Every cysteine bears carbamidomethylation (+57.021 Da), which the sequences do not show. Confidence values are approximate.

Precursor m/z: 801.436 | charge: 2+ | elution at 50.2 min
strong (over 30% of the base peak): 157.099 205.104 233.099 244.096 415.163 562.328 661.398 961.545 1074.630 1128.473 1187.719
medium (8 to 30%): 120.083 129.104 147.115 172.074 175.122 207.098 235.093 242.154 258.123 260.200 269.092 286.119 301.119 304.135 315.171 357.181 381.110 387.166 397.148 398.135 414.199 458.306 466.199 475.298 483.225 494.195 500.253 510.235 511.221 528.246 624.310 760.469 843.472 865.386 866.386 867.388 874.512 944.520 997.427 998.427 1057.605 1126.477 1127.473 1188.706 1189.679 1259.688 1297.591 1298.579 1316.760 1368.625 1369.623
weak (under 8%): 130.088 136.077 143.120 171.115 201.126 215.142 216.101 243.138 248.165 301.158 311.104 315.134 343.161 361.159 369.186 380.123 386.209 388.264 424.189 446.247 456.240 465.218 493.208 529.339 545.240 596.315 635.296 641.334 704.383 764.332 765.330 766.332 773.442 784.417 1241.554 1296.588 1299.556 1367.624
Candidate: NGNEILSNVVSSQIK
Posterior probability: 90%
Lower-ranked matches: n/a
PTMs: none
Elemental formula: C67H116N20O25
Calculated monoisotopic mass: 1600.8420 Da
Matched intensity: 54%
Species: Brochothrix thermosphacta
Neutral mass: 1600.857 Da
Order not fixed by the main ion series: N1-G2
Fragment ions: 147.115 y1, 260.200 y2, 388.264 y3, 475.298 y4, 562.328 y5, 661.398 y6, 760.469 y7, 874.512 y8, 961.545 y9, 1074.630 y10, 1187.719 y11, 1316.760 y12, 172.074 b2, 286.119 b3, 415.163 b4, 528.246 b5, 641.334 b6, 129.104 y1-H2O, 130.088 y1-NH3, 944.520 y9-NH3, 1057.605 y10-NH3, 269.092 b3-NH3, 397.148 b4-H2O, 398.135 b4-NH3, 510.235 b5-H2O, 511.221 b5-NH3, 624.310 b6-NH3, 258.123 a3, 387.166 a4, 500.253 a5, 201.126 LS internal, 215.142 EI-CO internal, 216.101 SQ internal, 242.154 QI internal, 243.138 EI internal, 244.096 NE internal, 301.119 GNE internal, 315.171 LSN internal, 357.181 NEI internal
Likely co-fragmented peptide: TMAGLEMTEEMAER (2+, m/z 799.86): 175.122 y1, 233.099 b2, 304.135 b3, 361.159 b4, 764.332 y6, 865.386 y7

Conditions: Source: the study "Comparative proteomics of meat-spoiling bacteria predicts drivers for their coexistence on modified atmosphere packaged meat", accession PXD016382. The sample: material: bacterial cells; medium: meat simulation medium; time: exponential growth phase. Protein digestion was performed with trypsin. Mass spectrometer Q Exactive HF-X, fragmentation HCD.